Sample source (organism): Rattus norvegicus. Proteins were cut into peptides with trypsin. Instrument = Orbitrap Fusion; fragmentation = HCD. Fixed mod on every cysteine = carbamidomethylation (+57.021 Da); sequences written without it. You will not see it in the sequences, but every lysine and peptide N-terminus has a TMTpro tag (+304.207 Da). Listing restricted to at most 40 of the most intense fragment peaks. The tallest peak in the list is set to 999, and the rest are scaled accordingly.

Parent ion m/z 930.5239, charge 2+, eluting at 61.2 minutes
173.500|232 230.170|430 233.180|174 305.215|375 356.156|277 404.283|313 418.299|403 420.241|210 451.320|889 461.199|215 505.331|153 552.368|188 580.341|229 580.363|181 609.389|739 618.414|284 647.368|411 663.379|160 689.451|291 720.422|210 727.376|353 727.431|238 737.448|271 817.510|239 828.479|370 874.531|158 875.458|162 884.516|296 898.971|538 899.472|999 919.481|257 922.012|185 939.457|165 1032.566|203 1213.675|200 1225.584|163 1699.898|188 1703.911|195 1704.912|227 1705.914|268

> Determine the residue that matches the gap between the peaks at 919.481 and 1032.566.
The separation is 113.085, consistent with leucine or isoleucine (L/I) at residue mass 113.084.

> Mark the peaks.
451.320 is y1, 647.368 is b3, 418.299 is b1, 305.215 is intact tag, 828.479 is y4, 919.481 is b6, 727.431 is y3, 1032.566 is b7, 1213.675 is y8, 922.012 is parent-NH3++, 580.363 is y2

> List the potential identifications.
LNDGSQITFEK (prob. 0.99)